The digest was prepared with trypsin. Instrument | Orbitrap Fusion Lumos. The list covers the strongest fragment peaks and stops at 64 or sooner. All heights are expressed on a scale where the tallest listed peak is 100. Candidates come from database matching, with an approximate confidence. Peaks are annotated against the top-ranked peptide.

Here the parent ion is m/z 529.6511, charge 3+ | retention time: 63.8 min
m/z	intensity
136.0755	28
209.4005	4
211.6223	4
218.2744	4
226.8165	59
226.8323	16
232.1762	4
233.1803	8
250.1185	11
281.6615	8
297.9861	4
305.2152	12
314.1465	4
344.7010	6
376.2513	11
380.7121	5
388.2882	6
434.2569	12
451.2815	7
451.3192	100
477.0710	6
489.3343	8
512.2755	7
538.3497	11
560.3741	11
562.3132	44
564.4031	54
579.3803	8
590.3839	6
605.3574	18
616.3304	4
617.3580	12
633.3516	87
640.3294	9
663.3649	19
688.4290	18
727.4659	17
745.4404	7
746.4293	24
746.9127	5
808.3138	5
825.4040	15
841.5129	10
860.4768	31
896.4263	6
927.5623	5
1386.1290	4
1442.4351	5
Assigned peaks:
451.3192,y1 +K[TMTpro]
564.4031,y2 +L
727.4659,y3 +Y
841.5129,y4 +N
434.2569,b1 +[TMTpro]-E
562.3132,b2 +Q
633.3516,b3 +A
746.4293,b4 +I
860.4768,b5 +N
616.3304,b3-NH3
605.3574,a3
136.0755,imm Y
305.2152,whole tag
ID: [TMTpro]-EQAINYLK[TMTpro]
Estimated confidence: confident, 99%
Chemical formula: C60[13C]14H121N13[15N]4O20; Mass error: -0.6 ppm; Share of listed intensity explained: 57%; Cleavages seen: 7 of 7; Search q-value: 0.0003; Neutral mass: 1585.931 Da